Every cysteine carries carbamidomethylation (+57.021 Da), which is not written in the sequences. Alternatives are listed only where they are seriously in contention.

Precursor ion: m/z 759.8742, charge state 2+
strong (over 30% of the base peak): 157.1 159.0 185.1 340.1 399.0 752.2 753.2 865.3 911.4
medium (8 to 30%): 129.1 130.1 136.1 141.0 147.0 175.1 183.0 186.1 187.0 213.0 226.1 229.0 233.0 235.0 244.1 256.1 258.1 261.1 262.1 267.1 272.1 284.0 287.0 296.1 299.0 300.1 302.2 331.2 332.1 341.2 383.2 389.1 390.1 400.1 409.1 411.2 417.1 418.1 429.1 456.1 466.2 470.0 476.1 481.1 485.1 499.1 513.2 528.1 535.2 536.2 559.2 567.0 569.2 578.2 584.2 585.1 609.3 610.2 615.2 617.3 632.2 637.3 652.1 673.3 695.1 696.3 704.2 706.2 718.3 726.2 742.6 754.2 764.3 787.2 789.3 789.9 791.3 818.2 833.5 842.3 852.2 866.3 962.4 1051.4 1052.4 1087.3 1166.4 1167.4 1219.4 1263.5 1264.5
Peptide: AIAPDWIGCGFSPK 99%
Mods: only the fixed ones
Theoretical neutral mass: 1517.7337 Da
Bonds covered: 11 of 13
Protein: Alpha/beta hydrolase fold (Tery_1797, Q114L8)
Protein's organism: Trichodesmium erythraeum
Observed mass: 1517.734 Da
Annotated peaks: 130.1 y1-NH3; 147.0 y1; 157.1 a2; 159.0 immonium W; 185.1 b2; 226.1 y2-H2O; 244.1 y2; 256.1 b3; 331.2 y3; 535.2 y5; 632.2 y11^2+; 695.1 y6; 752.2 y7; 753.2 y7 M+1; 865.3 y8; 866.3 y8 M+1; 1051.4 y9; 1166.4 y10; 1263.5 y11

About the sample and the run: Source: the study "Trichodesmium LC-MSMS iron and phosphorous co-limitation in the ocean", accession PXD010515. The specimen is from Trichodesmium erythraeum IMS101. Sample details: strain: IMS101. Enzyme: trypsin. MS instrument: Orbitrap Fusion. The fragment scans are low resolution (about ±0.5 m/z).